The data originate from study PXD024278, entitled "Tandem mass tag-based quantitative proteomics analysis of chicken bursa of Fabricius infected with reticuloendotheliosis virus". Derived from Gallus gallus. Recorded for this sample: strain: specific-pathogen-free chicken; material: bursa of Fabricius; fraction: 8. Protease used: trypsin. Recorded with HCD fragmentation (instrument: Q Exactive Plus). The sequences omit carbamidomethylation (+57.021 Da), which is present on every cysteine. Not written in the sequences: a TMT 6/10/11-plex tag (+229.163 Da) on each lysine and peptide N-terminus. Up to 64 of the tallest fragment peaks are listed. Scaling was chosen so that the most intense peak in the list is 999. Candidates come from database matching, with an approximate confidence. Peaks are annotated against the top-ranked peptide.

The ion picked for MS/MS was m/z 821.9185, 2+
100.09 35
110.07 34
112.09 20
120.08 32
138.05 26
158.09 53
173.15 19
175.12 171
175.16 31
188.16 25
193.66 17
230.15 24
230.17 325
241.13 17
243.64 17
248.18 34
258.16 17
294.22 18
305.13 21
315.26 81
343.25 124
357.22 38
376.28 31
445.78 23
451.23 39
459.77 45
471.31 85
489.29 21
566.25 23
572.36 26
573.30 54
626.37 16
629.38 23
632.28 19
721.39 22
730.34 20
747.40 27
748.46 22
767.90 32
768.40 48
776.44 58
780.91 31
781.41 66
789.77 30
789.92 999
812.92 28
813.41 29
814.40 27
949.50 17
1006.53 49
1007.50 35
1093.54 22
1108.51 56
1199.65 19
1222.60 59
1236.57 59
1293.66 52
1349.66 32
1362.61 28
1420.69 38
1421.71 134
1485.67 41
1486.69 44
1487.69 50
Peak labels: 112.09 immonium R-NH3 | 120.08 immonium F | 158.09 y1-NH3 | 175.12 y1 | 230.17 tag ion | 258.16 y2-CH4SO | 305.13 y2-NH3 | 315.26 a1 | 343.25 b1 | 357.22 y3-CH4SO | 471.31 b2 | 572.36 b3 | 573.30 y5-CH4SO | 629.38 b4 | 748.46 a5 | 776.44 b5 | 789.92 p-CH4SO²⁺ | 812.92 p-H2O²⁺ | 813.41 p-NH3²⁺ | 1006.53 b7 | 1222.60 b9
Match: LQTGFTESEVM(+15.99)R
Estimated probability: 99%
PTMs: oxidation on M11; Elemental formula: C67[13C]4H116N17[15N]O24S; Calculated mass: 1641.8235 Da; Backbone bonds with an ion: 8 of 11; From protein: non-specific serine/threonine protein kinase (BMP2K, E1C764); Precursor neutral mass: 1641.822 Da